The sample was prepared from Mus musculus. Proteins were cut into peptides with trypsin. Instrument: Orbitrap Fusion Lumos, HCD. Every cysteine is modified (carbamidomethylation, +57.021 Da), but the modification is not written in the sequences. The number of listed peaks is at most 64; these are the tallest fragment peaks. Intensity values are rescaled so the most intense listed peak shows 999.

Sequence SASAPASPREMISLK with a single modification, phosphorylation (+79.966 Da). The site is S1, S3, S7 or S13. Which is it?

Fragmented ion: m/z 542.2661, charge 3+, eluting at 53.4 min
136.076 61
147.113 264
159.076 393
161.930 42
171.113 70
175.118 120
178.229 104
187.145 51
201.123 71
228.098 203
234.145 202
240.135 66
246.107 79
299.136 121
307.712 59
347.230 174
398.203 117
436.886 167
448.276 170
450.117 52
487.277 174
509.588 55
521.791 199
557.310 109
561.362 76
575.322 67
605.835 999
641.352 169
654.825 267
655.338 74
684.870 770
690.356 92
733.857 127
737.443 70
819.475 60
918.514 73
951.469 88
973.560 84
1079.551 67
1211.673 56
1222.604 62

S7 fits b3 at 246.107 and y11++ at 654.825; the alternative, S3, fails to. There is a fit between b2 at 159.076, y11++ at 654.825 and y13++ at 733.857 and S7, and none between b2 at 159.076, y11++ at 654.825 and y13++ at 733.857 and S1. Evidence: y3 at 347.230, y8++ at 487.277 and y8 at 973.560. Fits S7. Does not fit S13. Site = S7; peptide = SASAPAS(ph)PREMISLK.

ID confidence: very strong, 98%
Marked peaks: 147.113 y1; 347.230 y3; 973.560 y8; 487.277 y8++; 654.825 y11++; 733.857 y13++; 159.076 b2; 246.107 b3; 521.791 y9-H3PO4++; 557.310 y10-H3PO4++; 605.835 y11-H3PO4++; 641.352 y12-H3PO4++; 684.870 y13-H3PO4++; 228.098 b3-H2O; 299.136 b4-H2O; 201.123 internal IS; 240.135 internal APA